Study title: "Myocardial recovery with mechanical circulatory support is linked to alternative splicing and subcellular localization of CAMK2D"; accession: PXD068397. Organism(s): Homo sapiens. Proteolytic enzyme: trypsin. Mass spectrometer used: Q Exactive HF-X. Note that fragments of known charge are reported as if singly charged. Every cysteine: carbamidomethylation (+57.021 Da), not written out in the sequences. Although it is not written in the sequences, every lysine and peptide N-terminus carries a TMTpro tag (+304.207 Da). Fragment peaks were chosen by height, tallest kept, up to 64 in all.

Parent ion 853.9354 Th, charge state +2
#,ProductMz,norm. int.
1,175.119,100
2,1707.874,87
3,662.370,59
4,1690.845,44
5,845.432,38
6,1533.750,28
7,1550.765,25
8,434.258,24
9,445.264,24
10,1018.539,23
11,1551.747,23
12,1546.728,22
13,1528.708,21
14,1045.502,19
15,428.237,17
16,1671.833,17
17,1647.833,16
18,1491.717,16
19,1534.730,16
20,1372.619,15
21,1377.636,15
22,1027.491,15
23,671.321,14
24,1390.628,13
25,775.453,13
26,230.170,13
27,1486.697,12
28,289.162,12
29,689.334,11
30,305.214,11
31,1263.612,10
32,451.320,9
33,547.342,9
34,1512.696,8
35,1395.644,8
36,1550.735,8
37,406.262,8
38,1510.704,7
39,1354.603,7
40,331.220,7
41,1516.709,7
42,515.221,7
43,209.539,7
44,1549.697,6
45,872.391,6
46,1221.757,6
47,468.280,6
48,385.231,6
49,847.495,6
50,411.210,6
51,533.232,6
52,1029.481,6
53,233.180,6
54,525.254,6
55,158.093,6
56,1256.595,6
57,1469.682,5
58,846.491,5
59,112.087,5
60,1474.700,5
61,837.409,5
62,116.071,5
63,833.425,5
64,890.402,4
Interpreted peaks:
- y1 +R, 175.12
- y2 +R, 331.22
- y3 +N, 445.26
- y5 +ED, 689.33
- y9, 1045.50
- b1 +E, 434.26
- b2 +L, 547.34
- b3 +D, 662.37
- b4 +I, 775.45
- b5 +A, 846.49
- b7 +GD, 1018.54
- y1-17, 158.09
- y3-17, 428.24
- y5-18, 671.32
- y9-18, 1027.49
- y11-17, 1256.60
- a1, 406.26
- int. EDNR, 515.22
- immonium R-17, 112.09
- tag ion, 305.21
Assignment: ELDIAGDEDNRR, almost certain, 99%
PTMs: only the fixed ones
Elemental formula: C63[13C]7H116N20[15N]2O27
Theoretical neutral mass: 1705.8556 Da
Source protein: SH3 domain-binding glutamic acid-rich protein (SH3BGR, P55822)
Position in protein: 99-110
Protein's organism: Homo sapiens
Measured neutral mass: 1705.856 Da
Order not fixed by the main ion series: G6-D7, E8-D9